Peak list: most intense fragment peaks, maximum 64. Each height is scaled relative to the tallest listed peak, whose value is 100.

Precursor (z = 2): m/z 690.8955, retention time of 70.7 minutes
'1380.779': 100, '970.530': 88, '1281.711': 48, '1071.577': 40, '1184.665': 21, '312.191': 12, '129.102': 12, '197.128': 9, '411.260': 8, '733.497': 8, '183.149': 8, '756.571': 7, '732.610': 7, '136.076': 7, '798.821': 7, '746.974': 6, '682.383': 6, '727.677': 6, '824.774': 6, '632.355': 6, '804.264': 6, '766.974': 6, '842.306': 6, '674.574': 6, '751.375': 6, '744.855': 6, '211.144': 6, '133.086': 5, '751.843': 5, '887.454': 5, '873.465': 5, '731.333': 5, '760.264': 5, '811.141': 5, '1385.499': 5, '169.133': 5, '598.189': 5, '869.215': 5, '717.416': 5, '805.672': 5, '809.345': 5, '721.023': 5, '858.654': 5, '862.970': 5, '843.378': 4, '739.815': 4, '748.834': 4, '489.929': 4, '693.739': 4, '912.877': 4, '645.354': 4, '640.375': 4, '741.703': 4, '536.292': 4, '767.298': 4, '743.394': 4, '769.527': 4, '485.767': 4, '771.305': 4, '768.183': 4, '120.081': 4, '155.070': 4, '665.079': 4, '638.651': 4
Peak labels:
m/z 970.53: y8+
m/z 485.77: y8++
m/z 1071.58: y9+
m/z 536.29: y9++
m/z 1184.67: y10+
m/z 1281.71: y11+
m/z 197.13: b2+
m/z 411.26: b4+
m/z 632.36: y11-H2O++
m/z 169.13: a2+
m/z 682.38: parent-NH3++
m/z 1380.78: parent+
m/z 312.19: int. PIT
Best hit: VPITPTLNREQL
Est. probability: 90%
Mods: none
Elemental formula: C61H105N17O19
Monoisotopic mass: 1379.7773 Da
Mass error: -0.6 ppm
Intensity explained: 57%
Cleavages seen: 4 of 11
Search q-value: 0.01
From protein: Alpha-S2-casein (CSN1S2, P02663)
Residues: 132-143
Taxon: Bos taurus
Neutral mass: 1379.776 Da

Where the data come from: The sample material stems from Homo sapiens. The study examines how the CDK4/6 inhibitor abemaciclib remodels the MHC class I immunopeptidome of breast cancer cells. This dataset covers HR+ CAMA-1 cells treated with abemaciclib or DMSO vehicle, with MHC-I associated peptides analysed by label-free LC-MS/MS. Conditions of this sample: strain: CAMA-1; material: cell line; health: breast adenocarcinoma (HR+); treatment: vehicle (DMSO). Sample preparation did not include digestion with a protease. Data acquired on LTQ FT.